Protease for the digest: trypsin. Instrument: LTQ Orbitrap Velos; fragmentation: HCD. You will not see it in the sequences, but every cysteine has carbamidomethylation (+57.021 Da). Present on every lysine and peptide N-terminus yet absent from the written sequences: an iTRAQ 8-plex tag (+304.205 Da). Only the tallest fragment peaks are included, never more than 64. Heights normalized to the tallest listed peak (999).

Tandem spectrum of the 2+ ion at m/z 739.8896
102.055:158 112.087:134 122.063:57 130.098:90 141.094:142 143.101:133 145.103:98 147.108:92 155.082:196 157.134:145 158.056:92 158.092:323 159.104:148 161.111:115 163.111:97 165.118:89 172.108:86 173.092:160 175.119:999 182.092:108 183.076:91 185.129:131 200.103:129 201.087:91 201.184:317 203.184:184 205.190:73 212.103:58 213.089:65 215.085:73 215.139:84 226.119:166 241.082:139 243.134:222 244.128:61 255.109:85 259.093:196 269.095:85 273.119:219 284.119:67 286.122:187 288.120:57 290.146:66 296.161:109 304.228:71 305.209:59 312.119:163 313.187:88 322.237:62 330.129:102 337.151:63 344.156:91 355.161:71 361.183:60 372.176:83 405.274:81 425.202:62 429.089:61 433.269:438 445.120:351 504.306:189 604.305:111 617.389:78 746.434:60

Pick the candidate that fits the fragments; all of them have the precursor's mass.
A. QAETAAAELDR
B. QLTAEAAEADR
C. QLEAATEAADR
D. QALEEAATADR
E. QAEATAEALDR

Candidate D, QALEEAATADR. In terms of matched b and y ions, the counts are 4 for A, 4 for B, 5 for C, 8 for D and 4 for E.

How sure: 99%
Peaks accounted for: y1 175.119, y2 290.146, y3 361.183, y6 604.305, b1 433.269, b2 504.306, b3 617.389, b4 746.434, y1-NH3 158.092, y2-NH3 273.119, y3-NH3 344.156, a1 405.274, internal AAT-H2O 226.119, internal AAT 244.128, internal TAD 288.120, internal EEA-H2O 312.119, internal EEA 330.129, internal LEE 372.176, Imm-E 102.055, Imm-R-NH3 112.087, cleaved tag 305.209